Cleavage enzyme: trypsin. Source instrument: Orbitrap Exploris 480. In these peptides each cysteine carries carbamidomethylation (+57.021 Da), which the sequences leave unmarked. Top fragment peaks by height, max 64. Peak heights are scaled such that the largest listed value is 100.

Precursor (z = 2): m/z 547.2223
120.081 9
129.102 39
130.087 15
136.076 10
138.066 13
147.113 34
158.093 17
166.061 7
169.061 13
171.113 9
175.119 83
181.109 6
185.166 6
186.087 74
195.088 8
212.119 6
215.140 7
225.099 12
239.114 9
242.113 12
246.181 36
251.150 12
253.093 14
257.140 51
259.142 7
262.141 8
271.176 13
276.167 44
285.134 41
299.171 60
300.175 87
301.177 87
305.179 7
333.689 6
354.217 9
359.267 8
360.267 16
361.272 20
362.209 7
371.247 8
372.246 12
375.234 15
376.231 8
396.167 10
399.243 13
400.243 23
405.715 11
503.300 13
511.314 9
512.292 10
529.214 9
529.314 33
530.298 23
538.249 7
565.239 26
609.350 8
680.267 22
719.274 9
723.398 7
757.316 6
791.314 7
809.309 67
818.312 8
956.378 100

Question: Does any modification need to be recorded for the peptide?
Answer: No modification to report.

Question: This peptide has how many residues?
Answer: Residue count: 8.

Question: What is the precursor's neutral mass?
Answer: The neutral mass is 1092.430 Da, from (m/z − 1.00728) × 2.

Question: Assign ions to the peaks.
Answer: 120.081 F immonium | 158.093 y1-NH3 | 175.119 y1 | 257.140 a2 | 259.142 y2-NH3 | 276.167 y2 | 285.134 b2 | 396.167 b3-H2O | 565.239 y4 | 680.267 y5 | 809.309 y6 | 956.378 y7

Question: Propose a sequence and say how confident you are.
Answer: HFEDCETR
ID confidence: very high

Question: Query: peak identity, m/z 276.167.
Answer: The ion y2 accounts for m/z 276.167: the last 2 residues (TR), charge 1+.

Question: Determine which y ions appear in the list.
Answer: y1, y2, y4, y5, y6 and y7.